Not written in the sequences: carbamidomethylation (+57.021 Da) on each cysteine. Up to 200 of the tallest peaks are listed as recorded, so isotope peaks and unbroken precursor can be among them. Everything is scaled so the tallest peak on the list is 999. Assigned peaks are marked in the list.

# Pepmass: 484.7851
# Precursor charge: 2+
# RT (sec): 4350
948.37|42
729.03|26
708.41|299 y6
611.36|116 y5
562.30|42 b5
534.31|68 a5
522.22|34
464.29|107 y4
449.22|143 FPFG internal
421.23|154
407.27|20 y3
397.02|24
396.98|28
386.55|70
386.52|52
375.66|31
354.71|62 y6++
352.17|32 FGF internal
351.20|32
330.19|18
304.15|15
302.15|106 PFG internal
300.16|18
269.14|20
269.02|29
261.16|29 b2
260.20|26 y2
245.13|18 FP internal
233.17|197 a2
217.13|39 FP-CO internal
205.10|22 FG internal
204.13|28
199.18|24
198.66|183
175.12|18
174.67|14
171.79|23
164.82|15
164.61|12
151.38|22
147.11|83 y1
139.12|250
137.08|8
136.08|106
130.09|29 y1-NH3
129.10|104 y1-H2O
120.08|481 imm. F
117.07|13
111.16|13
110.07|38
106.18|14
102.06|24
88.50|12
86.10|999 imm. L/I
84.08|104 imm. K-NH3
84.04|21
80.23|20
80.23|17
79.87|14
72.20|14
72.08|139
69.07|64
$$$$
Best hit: IFPFGFLK (98%)
Mass error: +2.6 ppm | Source protein: N-acetyltransferase domain-containing protein (FUT82_12740, A0A0B7GXI5) | Stretches of unproven order: I1-F2

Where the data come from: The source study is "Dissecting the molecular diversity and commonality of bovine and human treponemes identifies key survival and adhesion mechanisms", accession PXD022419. Proteins were digested with trypsin. MS instrument: Q Exactive.